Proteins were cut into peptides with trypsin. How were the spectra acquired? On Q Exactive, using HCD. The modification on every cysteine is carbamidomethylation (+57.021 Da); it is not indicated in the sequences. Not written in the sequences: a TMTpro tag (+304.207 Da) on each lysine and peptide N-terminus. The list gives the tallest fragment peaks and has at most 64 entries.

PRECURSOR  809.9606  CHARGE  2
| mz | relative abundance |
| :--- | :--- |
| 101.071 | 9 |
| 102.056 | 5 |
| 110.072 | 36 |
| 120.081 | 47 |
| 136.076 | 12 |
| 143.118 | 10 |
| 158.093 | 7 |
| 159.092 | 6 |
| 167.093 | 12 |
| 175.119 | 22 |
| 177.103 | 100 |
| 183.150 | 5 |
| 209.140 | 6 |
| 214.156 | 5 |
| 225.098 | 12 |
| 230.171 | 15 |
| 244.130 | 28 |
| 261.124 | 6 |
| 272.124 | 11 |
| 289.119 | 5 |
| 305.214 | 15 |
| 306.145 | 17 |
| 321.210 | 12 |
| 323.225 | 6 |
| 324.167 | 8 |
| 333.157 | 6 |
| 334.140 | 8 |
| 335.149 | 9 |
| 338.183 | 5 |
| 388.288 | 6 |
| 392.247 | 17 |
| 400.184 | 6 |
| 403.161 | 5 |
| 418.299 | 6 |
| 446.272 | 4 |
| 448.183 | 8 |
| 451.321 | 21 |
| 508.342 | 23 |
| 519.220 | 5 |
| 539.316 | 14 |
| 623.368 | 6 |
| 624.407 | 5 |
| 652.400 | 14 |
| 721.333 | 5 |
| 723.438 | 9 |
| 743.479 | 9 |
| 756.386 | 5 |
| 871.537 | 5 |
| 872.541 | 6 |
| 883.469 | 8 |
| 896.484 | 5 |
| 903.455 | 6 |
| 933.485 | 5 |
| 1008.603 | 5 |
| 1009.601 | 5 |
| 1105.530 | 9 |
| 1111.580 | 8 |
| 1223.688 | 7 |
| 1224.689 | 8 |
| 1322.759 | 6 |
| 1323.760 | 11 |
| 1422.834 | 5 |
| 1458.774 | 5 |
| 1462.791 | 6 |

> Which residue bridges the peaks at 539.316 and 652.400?
The spacing of 113.084 matches leucine or isoleucine (L/I), whose residue mass is 113.084.

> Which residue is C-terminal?
K, that is, lysine.

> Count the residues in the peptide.
9 amino acid residues.

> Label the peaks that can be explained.
451.321 y1 +K, 508.342 y2 +G, 623.368 y3 +D, 896.484 y5 +CL, 392.247 b1 +S, 539.316 b2 +F, 652.400 b3 +L, 723.438 b4 +A, 883.469 b5 +C, 1111.580 b7 +LD, 624.407 a3, 120.081 immonium F, 305.214 cleaved tag

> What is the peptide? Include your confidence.
1) SFLACLDGK [99%]

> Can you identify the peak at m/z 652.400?
The ion at m/z 652.400 is b3, corresponding to the first 3 residues (SFL), charge 1+.